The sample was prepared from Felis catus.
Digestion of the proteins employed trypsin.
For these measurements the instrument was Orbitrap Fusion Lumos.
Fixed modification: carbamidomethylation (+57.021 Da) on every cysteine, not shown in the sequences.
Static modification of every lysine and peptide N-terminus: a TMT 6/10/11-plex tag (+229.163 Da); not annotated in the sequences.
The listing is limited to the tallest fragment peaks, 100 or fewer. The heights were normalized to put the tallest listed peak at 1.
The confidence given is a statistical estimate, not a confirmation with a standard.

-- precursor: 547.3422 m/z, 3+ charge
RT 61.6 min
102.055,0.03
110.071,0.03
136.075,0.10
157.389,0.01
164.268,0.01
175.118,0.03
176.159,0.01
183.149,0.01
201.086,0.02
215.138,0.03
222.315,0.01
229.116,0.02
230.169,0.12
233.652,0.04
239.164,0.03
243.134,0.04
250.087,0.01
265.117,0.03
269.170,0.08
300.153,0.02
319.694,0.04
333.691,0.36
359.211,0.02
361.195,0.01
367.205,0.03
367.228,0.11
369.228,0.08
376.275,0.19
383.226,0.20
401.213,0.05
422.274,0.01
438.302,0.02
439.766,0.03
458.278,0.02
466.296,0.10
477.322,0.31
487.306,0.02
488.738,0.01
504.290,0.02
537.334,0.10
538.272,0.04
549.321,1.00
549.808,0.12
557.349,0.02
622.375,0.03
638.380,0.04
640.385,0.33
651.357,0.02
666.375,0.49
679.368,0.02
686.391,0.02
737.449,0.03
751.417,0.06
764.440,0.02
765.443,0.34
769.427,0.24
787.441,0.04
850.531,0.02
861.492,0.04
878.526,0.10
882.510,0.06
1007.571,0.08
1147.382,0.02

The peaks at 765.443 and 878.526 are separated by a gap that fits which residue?
The gap comes to 113.083. The residue that fits is leucine or isoleucine (L/I), residue mass 113.084.

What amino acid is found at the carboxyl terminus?
The residue is lysine (K).

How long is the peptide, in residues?
11 residues.

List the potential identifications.
1) HALDVLSVVTK	almost certain, 98%

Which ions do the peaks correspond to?
y1 at 376.275, y2 at 477.322, y2^2+ at 239.164, b1 at 367.228, b4 at 666.375, b4^2+ at 333.691, b5 at 765.443, b5^2+ at 383.226, b6 at 878.526, b6^2+ at 439.766, a4 at 638.380, a5 at 737.449, a6 at 850.531, int ALD at 300.153, Imm-H at 110.071, whole tag at 230.169

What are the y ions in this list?
y1 and y2.

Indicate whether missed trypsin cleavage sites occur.
No missed sites.

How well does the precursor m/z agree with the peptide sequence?
The m/z calculates to 547.3431, so the error is -1.6 ppm.